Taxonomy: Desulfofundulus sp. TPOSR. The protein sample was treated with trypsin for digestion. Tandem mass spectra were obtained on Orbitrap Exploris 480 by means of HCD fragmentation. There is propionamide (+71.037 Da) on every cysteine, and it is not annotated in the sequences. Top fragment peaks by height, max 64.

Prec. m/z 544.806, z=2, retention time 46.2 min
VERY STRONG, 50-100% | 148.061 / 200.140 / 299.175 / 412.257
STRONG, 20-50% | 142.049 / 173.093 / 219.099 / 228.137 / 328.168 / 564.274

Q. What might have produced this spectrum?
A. NIALLPFTAE
Chance of being right: 99%

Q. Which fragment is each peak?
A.
* 148.061 = y1+
* 173.093 = int(TA)
* 200.140 = a2+
* 219.099 = y2+
* 228.137 = b2+
* 299.175 = b3+
* 412.257 = b4+
* 564.274 = y5+

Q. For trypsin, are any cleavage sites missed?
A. No, none.

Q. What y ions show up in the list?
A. y1, y2 and y5.

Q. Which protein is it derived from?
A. Small ribosomal subunit protein bS18 (rpsR, A0A6N7IVY9, Desulfofundulus thermobenzoicus), residues 68 to 77; it is shared, with other genes numbering 1.